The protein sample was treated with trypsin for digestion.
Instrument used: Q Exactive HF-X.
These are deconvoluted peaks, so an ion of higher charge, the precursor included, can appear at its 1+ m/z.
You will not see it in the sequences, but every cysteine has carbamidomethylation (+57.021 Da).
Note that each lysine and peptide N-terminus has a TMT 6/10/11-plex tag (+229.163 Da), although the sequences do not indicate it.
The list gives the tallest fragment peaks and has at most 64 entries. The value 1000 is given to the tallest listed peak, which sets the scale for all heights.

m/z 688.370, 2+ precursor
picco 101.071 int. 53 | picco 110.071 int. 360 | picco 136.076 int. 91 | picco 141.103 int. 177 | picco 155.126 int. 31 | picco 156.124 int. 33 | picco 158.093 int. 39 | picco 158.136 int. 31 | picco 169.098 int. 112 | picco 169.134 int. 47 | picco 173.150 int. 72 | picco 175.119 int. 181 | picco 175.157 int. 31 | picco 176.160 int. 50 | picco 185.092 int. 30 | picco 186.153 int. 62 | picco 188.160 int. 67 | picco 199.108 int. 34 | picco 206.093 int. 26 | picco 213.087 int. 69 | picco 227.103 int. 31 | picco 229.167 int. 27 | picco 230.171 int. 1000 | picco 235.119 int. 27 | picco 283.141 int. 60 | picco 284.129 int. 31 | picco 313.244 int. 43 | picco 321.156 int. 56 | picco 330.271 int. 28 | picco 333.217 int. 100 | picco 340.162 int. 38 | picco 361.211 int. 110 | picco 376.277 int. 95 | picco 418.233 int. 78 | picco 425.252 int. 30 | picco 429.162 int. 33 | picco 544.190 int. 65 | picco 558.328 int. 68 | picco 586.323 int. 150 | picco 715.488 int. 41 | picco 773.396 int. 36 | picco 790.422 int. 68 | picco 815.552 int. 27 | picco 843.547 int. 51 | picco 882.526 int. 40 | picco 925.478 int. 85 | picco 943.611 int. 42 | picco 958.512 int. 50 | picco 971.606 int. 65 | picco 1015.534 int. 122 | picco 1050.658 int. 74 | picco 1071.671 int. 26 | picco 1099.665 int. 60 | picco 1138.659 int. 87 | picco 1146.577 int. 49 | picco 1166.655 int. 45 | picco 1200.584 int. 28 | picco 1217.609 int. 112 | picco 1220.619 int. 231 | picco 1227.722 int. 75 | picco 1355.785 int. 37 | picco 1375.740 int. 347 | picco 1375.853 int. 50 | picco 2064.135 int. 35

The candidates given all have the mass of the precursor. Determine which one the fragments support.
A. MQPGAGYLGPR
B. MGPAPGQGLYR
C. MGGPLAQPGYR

Choice B, MGPAPGQGLYR. Tally of matched b and y ions: 5 for A, 8 for B and 5 for C.

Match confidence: 0.99
What each peak is:
101.071 imm Q
136.076 imm Y
158.093 y1-NH3
175.119 y1
230.171 intact tag
283.141 internal PGQ
321.156 y2-NH3
333.217 a1
340.162 internal PGQG
361.211 b1
418.233 b2
558.328 a4
586.323 b4
773.396 y7-NH3
790.422 y7
925.478 b8
958.512 y9
1015.534 y10
1375.740 prec